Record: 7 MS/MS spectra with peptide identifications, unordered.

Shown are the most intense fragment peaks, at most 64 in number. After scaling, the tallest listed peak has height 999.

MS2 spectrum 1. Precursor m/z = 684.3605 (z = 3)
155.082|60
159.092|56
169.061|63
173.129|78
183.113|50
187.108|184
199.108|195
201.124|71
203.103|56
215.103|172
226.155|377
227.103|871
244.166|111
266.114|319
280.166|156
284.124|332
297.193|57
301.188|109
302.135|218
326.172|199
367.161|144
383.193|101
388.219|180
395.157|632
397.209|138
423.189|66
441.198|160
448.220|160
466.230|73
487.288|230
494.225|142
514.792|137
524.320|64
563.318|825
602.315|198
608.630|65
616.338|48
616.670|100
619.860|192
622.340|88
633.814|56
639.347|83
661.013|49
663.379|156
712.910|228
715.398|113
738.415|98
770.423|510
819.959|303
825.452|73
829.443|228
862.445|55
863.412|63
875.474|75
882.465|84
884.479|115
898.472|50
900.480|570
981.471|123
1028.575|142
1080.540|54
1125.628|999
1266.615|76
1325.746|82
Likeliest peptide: EGPEVDVSLPKANIDVSGPK [secure]
Mass error: +0.7 ppm | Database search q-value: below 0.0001 | Species: Mus musculus | Observed mass: 2050.060 Da
Interpreted peaks:
155.082|60 "int GP"
159.092|56 "?"
169.061|63 "b2-H2O"
173.129|78 "int SL-CO"
183.113|50 "int SL-H2O"
187.108|184 "int VS"
199.108|195 "int PE-CO"
201.124|71 "int SL"
203.103|56 "?"
215.103|172 "int VD"
226.155|377 "y2-H2O"
227.103|871 "int PE"
244.166|111 "y2"
266.114|319 "b3-H2O"
280.166|156 "?"
284.124|332 "b3"
297.193|57 "int PKA"
301.188|109 "y3"
302.135|218 "int DVS"
326.172|199 "int PEV"
367.161|144 "?"
383.193|101 "int GPEV"
388.219|180 "y4"
395.157|632 "b4-H2O"
397.209|138 "?"
423.189|66 "?"
441.198|160 "int PEVD"
448.220|160 "?"
466.230|73 "?"
487.288|230 "y5"
494.225|142 "b5-H2O"
514.792|137 "y10 2+"
524.320|64 "int PKANI"
563.318|825 "y11 2+"
602.315|198 "y6"
608.630|65 "?"
616.338|48 "?"
616.670|100 "?"
619.860|192 "y12 2+"
622.340|88 "y18 3+"
633.814|56 "?"
639.347|83 "int PKANID"
661.013|49 "?"
663.379|156 "y13 2+"
712.910|228 "y14 2+"
715.398|113 "y7"
738.415|98 "?"
770.423|510 "y15 2+"
819.959|303 "y16 2+"
825.452|73 "?"
829.443|228 "y8"
862.445|55 "?"
863.412|63 "?"
875.474|75 "y17-H2O 2+"
882.465|84 "y9-H2O"
884.479|115 "y17 2+"
898.472|50 "?"
900.480|570 "y9"
981.471|123 "?"
1028.575|142 "y10"
1080.540|54 "?"
1125.628|999 "y11"
1266.615|76 "?"
1325.746|82 "y13"

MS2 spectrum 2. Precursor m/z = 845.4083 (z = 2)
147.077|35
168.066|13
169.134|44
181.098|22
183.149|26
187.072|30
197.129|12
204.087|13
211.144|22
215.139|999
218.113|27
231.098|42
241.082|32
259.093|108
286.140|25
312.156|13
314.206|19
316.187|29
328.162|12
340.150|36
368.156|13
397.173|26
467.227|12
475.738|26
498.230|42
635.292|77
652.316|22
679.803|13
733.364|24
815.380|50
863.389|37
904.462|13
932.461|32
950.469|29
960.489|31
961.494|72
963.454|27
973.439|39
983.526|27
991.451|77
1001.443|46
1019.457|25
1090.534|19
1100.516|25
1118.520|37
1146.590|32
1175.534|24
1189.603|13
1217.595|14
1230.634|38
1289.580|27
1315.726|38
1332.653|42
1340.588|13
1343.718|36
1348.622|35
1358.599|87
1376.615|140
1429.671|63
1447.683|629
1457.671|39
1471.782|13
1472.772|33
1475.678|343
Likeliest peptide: EEVGEYRQPSGGSVPV [secure]
Mass error: +0.9 ppm | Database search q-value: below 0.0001 | Observed mass: 1688.802 Da
Interpreted peaks:
147.077|35 "?"
168.066|13 "?"
169.134|44 "?"
181.098|22 "?"
183.149|26 "?"
187.072|30 "int GE"
197.129|12 "y2-H2O"
204.087|13 "?"
211.144|22 "?"
215.139|999 "y2"
218.113|27 "?"
231.098|42 "a2"
241.082|32 "b2-H2O"
259.093|108 "b2"
286.140|25 "int EVG"
312.156|13 "?"
314.206|19 "y3"
316.187|29 "?"
328.162|12 "?"
340.150|36 "b3-H2O"
368.156|13 "?"
397.173|26 "b4-H2O"
467.227|12 "?"
475.738|26 "?"
498.230|42 "?"
635.292|77 "?"
652.316|22 "?"
679.803|13 "b13-H2O 2+"
733.364|24 "?"
815.380|50 "?"
863.389|37 "b7"
904.462|13 "?"
932.461|32 "?"
950.469|29 "?"
960.489|31 "?"
961.494|72 "?"
963.454|27 "a8"
973.439|39 "b8-H2O"
983.526|27 "y10"
991.451|77 "b8"
1001.443|46 "?"
1019.457|25 "?"
1090.534|19 "?"
1100.516|25 "?"
1118.520|37 "?"
1146.590|32 "y11"
1175.534|24 "b10"
1189.603|13 "?"
1217.595|14 "?"
1230.634|38 "?"
1289.580|27 "b12"
1315.726|38 "?"
1332.653|42 "y13"
1340.588|13 "?"
1343.718|36 "?"
1348.622|35 "a13"
1358.599|87 "b13-H2O"
1376.615|140 "b13"
1429.671|63 "?"
1447.683|629 "a14"
1457.671|39 "b14-H2O"
1471.782|13 "?"
1472.772|33 "?"
1475.678|343 "b14"

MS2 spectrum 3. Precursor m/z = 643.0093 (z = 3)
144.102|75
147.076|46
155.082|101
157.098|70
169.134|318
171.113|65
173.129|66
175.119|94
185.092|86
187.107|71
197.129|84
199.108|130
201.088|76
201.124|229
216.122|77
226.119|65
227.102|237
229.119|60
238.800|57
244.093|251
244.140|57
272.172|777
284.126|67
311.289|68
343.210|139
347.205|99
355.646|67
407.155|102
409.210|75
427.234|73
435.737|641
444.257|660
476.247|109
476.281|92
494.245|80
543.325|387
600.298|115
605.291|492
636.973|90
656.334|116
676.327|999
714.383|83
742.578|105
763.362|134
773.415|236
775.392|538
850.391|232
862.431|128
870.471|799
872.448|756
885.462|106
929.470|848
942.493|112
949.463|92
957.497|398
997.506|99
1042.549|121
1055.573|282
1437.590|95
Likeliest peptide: KKELEEQLGPVAEETRA [secure]
Mass error: +0.1 ppm | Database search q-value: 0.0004 | Species: Mus musculus | Observed mass: 1926.006 Da
Interpreted peaks:
144.102|75 "?"
147.076|46 "?"
155.082|101 "?"
157.098|70 "?"
169.134|318 "?"
171.113|65 "?"
173.129|66 "?"
175.119|94 "?"
185.092|86 "?"
187.107|71 "?"
197.129|84 "?"
199.108|130 "?"
201.088|76 "?"
201.124|229 "?"
216.122|77 "?"
226.119|65 "?"
227.102|237 "?"
229.119|60 "?"
238.800|57 "?"
244.093|251 "?"
244.140|57 "?"
272.172|777 "?"
284.126|67 "?"
311.289|68 "?"
343.210|139 "?"
347.205|99 "y3"
355.646|67 "?"
407.155|102 "?"
409.210|75 "?"
427.234|73 "?"
435.737|641 "?"
444.257|660 "?"
476.247|109 "y4"
476.281|92 "?"
494.245|80 "?"
543.325|387 "?"
600.298|115 "?"
605.291|492 "y5"
636.973|90 "?"
656.334|116 "?"
676.327|999 "y6"
714.383|83 "?"
742.578|105 "?"
763.362|134 "?"
773.415|236 "?"
775.392|538 "y7"
850.391|232 "?"
862.431|128 "?"
870.471|799 "?"
872.448|756 "y8"
885.462|106 "b7"
929.470|848 "y9"
942.493|112 "?"
949.463|92 "?"
957.497|398 "?"
997.506|99 "?"
1042.549|121 "y10"
1055.573|282 "b9"
1437.590|95 "?"

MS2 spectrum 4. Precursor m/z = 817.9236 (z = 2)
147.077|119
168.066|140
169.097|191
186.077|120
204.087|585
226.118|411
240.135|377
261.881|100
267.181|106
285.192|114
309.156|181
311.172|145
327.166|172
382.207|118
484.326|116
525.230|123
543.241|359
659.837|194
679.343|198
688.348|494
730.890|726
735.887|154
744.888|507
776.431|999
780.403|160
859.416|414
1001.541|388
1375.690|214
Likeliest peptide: KGVKYEAPQTTDGLAG [probable]
Mass error: +0.9 ppm | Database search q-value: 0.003 | Species: Mus musculus | Observed mass: 1633.833 Da
Interpreted peaks:
147.077|119 "y2"
168.066|140 "?"
169.097|191 "b2-NH3"
186.077|120 "?"
204.087|585 "?"
226.118|411 "int PQ"
240.135|377 "?"
261.881|100 "?"
267.181|106 "b3-H2O"
285.192|114 "b3"
309.156|181 "int PQT-H2O"
311.172|145 "?"
327.166|172 "int PQT"
382.207|118 "?"
484.326|116 "?"
525.230|123 "?"
543.241|359 "int PQTTD"
659.837|194 "b12 2+"
679.343|198 "b13-H2O 2+"
688.348|494 "b13 2+"
730.890|726 "?"
735.887|154 "b14-H2O 2+"
744.888|507 "b14 2+"
776.431|999 "b7"
780.403|160 "b15 2+"
859.416|414 "y9"
1001.541|388 "b9"
1375.690|214 "b13"

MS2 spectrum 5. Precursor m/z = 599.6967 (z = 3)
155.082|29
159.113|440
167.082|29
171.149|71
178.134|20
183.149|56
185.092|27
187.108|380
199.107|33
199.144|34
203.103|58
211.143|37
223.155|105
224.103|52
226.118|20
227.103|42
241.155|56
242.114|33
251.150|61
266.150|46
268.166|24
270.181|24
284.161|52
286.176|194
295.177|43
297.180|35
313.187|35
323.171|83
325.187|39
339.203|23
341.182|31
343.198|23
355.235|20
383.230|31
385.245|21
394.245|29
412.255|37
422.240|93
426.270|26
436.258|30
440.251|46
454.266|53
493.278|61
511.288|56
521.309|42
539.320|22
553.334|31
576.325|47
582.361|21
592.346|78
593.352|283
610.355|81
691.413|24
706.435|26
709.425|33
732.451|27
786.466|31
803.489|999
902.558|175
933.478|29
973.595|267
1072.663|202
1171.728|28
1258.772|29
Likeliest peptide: SVVVGPSVVAVPLPLHRA [secure]
Mass error: +0.6 ppm | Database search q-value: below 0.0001 | Species: Bos taurus | Observed mass: 1796.068 Da
Interpreted peaks:
155.082|29 "int GP"
159.113|440 "a2"
167.082|29 "int PS-H2O"
171.149|71 "int VV-CO"
178.134|20 "?"
183.149|56 "int PL-CO"
185.092|27 "int PS"
187.108|380 "b2"
199.107|33 "?"
199.144|34 "int VV"
203.103|58 "?"
211.143|37 "int PL"
223.155|105 "int LH-CO"
224.103|52 "int GPS-H2O"
226.118|20 "?"
227.103|42 "?"
241.155|56 "?"
242.114|33 "int GPS"
251.150|61 "int LH"
266.150|46 "int PSV-H2O"
268.166|24 "b3-H2O"
270.181|24 "int VVA"
284.161|52 "int PSV"
286.176|194 "b3"
295.177|43 "?"
297.180|35 "y5 2+"
313.187|35 "?"
323.171|83 "?"
325.187|39 "?"
339.203|23 "?"
341.182|31 "int VGPS"
343.198|23 "?"
355.235|20 "int VVVG"
383.230|31 "int PSVV"
385.245|21 "b4"
394.245|29 "?"
412.255|37 "?"
422.240|93 "?"
426.270|26 "?"
436.258|30 "?"
440.251|46 "?"
454.266|53 "int PSVVA"
493.278|61 "?"
511.288|56 "?"
521.309|42 "b6-H2O"
539.320|22 "b6"
553.334|31 "int PSVVAV"
576.325|47 "y5-NH3"
582.361|21 "?"
592.346|78 "?"
593.352|283 "y5"
610.355|81 "?"
691.413|24 "?"
706.435|26 "y6"
709.425|33 "?"
732.451|27 "?"
786.466|31 "y7-NH3"
803.489|999 "y7"
902.558|175 "y8"
933.478|29 "?"
973.595|267 "y9"
1072.663|202 "y10"
1171.728|28 "y11"
1258.772|29 "y12"

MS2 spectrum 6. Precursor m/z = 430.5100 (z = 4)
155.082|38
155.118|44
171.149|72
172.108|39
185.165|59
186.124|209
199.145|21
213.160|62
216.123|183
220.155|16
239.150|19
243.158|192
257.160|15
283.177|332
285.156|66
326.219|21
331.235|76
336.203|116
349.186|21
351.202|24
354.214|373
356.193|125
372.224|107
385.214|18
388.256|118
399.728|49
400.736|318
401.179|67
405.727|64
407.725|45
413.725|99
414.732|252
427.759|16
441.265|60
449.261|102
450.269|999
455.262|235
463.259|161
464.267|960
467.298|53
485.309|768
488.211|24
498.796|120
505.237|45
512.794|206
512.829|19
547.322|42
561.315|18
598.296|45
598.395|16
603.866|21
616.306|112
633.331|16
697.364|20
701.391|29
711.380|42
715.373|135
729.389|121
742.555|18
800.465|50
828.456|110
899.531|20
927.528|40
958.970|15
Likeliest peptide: ERDSKIVVPPLPGKAL [secure]
Mass error: +1.1 ppm | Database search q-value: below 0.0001 | Species: Mus musculus | Observed mass: 1718.011 Da
Interpreted peaks:
155.082|38 "int PG"
155.118|44 "?"
171.149|72 "int VV-CO"
172.108|39 "?"
185.165|59 "int IV-CO"
186.124|209 "int GK"
199.145|21 "int VV"
213.160|62 "int IV"
216.123|183 "?"
220.155|16 "?"
239.150|19 "?"
243.158|192 "y5 2+"
257.160|15 "int GKA"
283.177|332 "int PGK"
285.156|66 "?"
326.219|21 "?"
331.235|76 "y3"
336.203|116 "?"
349.186|21 "?"
351.202|24 "?"
354.214|373 "int PGKA"
356.193|125 "b6-H2O 2+"
372.224|107 "?"
385.214|18 "?"
388.256|118 "y4"
399.728|49 "?"
400.736|318 "?"
401.179|67 "b3"
405.727|64 "b7-H2O 2+"
407.725|45 "?"
413.725|99 "?"
414.732|252 "b7 2+"
427.759|16 "?"
441.265|60 "?"
449.261|102 "?"
450.269|999 "?"
455.262|235 "b8-H2O 2+"
463.259|161 "?"
464.267|960 "b8 2+"
467.298|53 "?"
485.309|768 "y5"
488.211|24 "b4"
498.796|120 "?"
505.237|45 "?"
512.794|206 "b9 2+"
512.829|19 "?"
547.322|42 "?"
561.315|18 "b10 2+"
598.296|45 "b5-H2O"
598.395|16 "y6"
603.866|21 "?"
616.306|112 "b5"
633.331|16 "?"
697.364|20 "?"
701.391|29 "a6"
711.380|42 "b6-H2O"
715.373|135 "?"
729.389|121 "b6"
742.555|18 "?"
800.465|50 "a7"
828.456|110 "b7"
899.531|20 "a8"
927.528|40 "b8"
958.970|15 "?"

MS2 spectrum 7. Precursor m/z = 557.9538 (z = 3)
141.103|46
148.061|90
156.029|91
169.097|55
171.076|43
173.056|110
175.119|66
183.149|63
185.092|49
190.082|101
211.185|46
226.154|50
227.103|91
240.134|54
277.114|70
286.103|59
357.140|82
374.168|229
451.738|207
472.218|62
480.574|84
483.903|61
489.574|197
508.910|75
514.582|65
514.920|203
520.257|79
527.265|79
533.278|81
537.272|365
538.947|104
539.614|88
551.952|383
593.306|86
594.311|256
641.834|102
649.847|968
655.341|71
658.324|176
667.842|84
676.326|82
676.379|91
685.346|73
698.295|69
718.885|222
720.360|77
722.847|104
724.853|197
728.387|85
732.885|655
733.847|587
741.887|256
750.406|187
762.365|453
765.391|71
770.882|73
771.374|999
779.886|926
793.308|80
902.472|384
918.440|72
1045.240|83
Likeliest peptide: LPEREYERPKPSNG [probable]
Mass error: +1.2 ppm | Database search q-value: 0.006 | Species: Mus musculus | Observed mass: 1670.840 Da
Interpreted peaks:
141.103|46 "?"
148.061|90 "?"
156.029|91 "?"
169.097|55 "?"
171.076|43 "?"
173.056|110 "y2-NH3"
175.119|66 "?"
183.149|63 "a2"
185.092|49 "int PS"
190.082|101 "y2"
211.185|46 "?"
226.154|50 "int PK"
227.103|91 "int PE"
240.134|54 "b4-NH3 2+"
277.114|70 "y3"
286.103|59 "?"
357.140|82 "y4-NH3"
374.168|229 "y4"
451.738|207 "?"
472.218|62 "?"
480.574|84 "?"
483.903|61 "?"
489.574|197 "?"
508.910|75 "?"
514.582|65 "?"
514.920|203 "?"
520.257|79 "y13 3+"
527.265|79 "?"
533.278|81 "?"
537.272|365 "b8 2+"
538.947|104 "?"
539.614|88 "?"
551.952|383 "prec-H2O 3+"
593.306|86 "?"
594.311|256 "?"
641.834|102 "?"
649.847|968 "b10 2+"
655.341|71 "?"
658.324|176 "y11-NH3 2+"
667.842|84 "?"
676.326|82 "?"
676.379|91 "?"
685.346|73 "?"
698.295|69 "?"
718.885|222 "?"
720.360|77 "?"
722.847|104 "y12-NH3 2+"
724.853|197 "?"
728.387|85 "?"
732.885|655 "b12-H2O 2+"
733.847|587 "?"
741.887|256 "b12 2+"
750.406|187 "?"
762.365|453 "?"
765.391|71 "?"
770.882|73 "y13-H2O 2+"
771.374|999 "b6-NH3"
779.886|926 "y13 2+"
793.308|80 "?"
902.472|384 "?"
918.440|72 "?"
1045.240|83 "?"

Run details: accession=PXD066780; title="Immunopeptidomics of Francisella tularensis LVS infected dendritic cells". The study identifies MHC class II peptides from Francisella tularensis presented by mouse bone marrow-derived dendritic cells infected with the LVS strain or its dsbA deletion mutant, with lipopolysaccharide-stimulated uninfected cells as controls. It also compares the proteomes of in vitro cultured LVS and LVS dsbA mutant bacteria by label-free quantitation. Enzyme field: none; sample not digested. Instrument used: Q Exactive.